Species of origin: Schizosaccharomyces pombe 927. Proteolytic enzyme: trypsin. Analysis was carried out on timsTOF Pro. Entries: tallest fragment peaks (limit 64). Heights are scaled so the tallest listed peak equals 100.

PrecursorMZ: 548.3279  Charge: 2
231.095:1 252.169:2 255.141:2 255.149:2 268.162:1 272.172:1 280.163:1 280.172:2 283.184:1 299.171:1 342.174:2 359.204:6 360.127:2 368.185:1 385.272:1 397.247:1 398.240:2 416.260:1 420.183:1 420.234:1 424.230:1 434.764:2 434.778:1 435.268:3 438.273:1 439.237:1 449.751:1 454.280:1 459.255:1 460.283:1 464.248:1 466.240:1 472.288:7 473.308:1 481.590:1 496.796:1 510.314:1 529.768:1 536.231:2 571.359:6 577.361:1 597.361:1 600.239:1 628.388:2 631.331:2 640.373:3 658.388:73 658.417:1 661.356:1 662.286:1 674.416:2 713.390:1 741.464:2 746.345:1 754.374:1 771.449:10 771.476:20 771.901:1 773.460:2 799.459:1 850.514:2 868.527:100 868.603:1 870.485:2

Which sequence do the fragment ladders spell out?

The neutral mass of the precursor (m/z 548.3279, 2+) is 1094.641 Da.

The y series is read from the C-terminus and starts from water plus a proton (19.018):
y2 272.172: +253.154 = a gap that may be P + R (this step gives no order)
y3 359.204: +87.032 = S
y4 472.288: +113.084 = L/I
y5 571.359: +99.071 = V
y6 658.388: +87.029 = S
y7 771.476: +113.088 = L/I
y8 868.527: +97.051 = P
Remaining mass between the last y ion and MH+: 227.12 = a gap that may be A + R, or L/I + N, or Q + V (this step gives no order)

Result: <227.12>PLSVLS<253.154>, incomplete where a mass is shown. L stands for leucine or isoleucine, which have the same mass.

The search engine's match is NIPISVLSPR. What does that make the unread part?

227.12 Da is NI, whose residues add up to 227.127.
253.154 Da is PR, whose residues add up to 253.154.
The peptide's calculated mass is 1094.645 Da.

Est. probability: 0.99
Matched peaks:
y8: 868.527
y6: 658.388
y7: 771.476
y4: 472.288
y3: 359.204
y5: 571.359
y6-H2O: 640.373
y8++: 434.764
y3-NH3: 342.174
y2-NH3: 255.149
y8-H2O: 850.514
internal PISV: 397.247
y2: 272.172
internal PISVLS: 597.361
b4: 438.273
y4-H2O: 454.280